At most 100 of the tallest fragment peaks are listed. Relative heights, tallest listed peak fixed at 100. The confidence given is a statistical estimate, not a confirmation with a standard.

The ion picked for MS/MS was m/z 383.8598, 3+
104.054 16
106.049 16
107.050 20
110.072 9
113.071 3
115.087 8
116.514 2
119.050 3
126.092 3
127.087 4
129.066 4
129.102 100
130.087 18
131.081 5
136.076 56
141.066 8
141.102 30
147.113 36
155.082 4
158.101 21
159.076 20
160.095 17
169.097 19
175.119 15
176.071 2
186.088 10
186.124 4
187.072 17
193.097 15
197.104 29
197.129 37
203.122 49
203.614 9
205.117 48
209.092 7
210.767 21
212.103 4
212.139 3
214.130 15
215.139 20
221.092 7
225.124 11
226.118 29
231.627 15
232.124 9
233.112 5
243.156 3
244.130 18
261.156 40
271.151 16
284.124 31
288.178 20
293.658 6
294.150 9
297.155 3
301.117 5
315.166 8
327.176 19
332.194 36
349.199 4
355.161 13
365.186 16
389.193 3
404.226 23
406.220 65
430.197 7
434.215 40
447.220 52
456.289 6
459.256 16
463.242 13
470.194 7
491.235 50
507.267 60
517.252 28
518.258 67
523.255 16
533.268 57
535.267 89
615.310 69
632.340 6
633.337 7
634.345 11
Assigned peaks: {"147.113": "y1 +K", "261.156": "y2 +N", "131.081": "y2++", "332.194": "y3 +A", "447.220": "y4 +D", "518.258": "y5 +A", "615.310": "y6 +P", "214.130": "b2 +GR", "271.151": "b3 +G", "434.215": "b4 +Y", "535.267": "b5 +T", "129.102": "y1-H2O", "130.087": "y1-NH3", "244.130": "y2-NH3", "315.166": "y3-NH3", "430.197": "y4-NH3", "197.104": "b2-NH3", "517.252": "b5-H2O", "243.156": "a3", "406.220": "a4", "507.267": "a5", "284.124": "PAD internal", "301.117": "DAN internal", "355.161": "PADA internal", "136.076": "Imm-Y"}
Candidate: GRGYTPADANK
Confidence: firm
Theoretical neutral mass: 1148.5574 Da
Precursor error: +0.1 ppm
Bonds covered: 9 of 10
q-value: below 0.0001
Organism: Bacillus subtilis
Measured neutral mass: 1148.558 Da
Residues the ladder does not order: G1-R2

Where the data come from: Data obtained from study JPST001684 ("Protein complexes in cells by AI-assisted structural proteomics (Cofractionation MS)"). Organism(s): Bacillus subtilis subsp. subtilis str. 168. The sample: strain: 168. Protease: trypsin. Analysis was carried out on Q Exactive.